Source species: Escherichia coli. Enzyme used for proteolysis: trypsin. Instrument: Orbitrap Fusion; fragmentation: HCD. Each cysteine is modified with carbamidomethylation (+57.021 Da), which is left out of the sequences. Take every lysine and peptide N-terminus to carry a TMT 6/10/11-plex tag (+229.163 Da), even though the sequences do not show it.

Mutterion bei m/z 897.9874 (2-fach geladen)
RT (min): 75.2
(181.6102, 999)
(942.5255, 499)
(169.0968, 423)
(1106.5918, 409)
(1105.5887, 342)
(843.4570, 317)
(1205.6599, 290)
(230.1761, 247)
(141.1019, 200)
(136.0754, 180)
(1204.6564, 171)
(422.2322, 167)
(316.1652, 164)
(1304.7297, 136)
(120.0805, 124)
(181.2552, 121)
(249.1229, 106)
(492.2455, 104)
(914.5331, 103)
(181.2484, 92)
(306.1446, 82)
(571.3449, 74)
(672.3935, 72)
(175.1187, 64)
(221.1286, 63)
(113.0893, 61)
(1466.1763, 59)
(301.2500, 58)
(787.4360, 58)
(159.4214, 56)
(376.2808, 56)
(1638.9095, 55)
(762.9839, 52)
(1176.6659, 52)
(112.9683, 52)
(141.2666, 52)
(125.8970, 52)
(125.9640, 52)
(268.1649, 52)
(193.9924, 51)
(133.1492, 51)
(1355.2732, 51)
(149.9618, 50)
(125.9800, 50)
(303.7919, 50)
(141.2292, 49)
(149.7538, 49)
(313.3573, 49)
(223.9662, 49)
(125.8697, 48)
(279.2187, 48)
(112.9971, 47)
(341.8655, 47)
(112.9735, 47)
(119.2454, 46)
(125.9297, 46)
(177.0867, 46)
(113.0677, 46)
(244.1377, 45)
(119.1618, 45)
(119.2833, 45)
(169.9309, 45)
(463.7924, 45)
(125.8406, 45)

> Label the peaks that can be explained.
942.5255 (b7), 1106.5918 (b8 isotope), 1105.5887 (b8), 843.4570 (b6), 136.0754 (Imm-Y), 1204.6564 (b9), 316.1652 (internal PAF), 120.0805 (Imm-F), 492.2455 (y5), 914.5331 (a7), 306.1446 (y3-H2O), 571.3449 (b3), 672.3935 (b4), 1176.6659 (a9), 268.1649 (internal VPA), 177.0867 (y2)

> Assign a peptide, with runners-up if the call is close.
1) VQNTNGVYVVPAFTG 0.99

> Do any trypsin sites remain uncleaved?
None present.

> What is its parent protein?
Glycerol kinase (glpK, P0A6F4), residues 337 to 351.

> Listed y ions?
y2 and y5.

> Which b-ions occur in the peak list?
b3, b4, b6, b7, b8 and b9.